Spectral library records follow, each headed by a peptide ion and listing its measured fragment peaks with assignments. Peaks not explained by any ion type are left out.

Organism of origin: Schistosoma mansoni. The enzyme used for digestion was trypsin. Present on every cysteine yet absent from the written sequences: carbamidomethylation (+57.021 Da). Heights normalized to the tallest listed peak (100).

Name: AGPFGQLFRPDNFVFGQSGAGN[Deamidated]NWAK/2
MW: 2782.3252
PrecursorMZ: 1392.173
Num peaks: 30
218.150 9 y2
226.119 4 b3
301.128 4 internal NW
404.228 14 y3
430.208 9 b5
518.272 18 y4
541.242 5 b6-NH3
690.328 12 y6
761.362 5 y7
818.386 17 y8
905.409 16 y9
974.521 31 b9
1090.495 11 y11
1186.597 100 b11
1237.565 13 y12
1300.657 4 b12
1419.715 13 a13
1447.703 12 b13
1466.650 5 y14-NH3
1518.783 26 a14
1519.776 43 a14 isotope
1546.781 45 b14
1597.746 5 y15
1665.850 22 a15
1693.839 15 b15
1694.830 23 b15 isotope
1965.916 7 y18
2094.021 6 b20
2151.025 7 b21
2266.087 10 b22
How sure: very high, 98%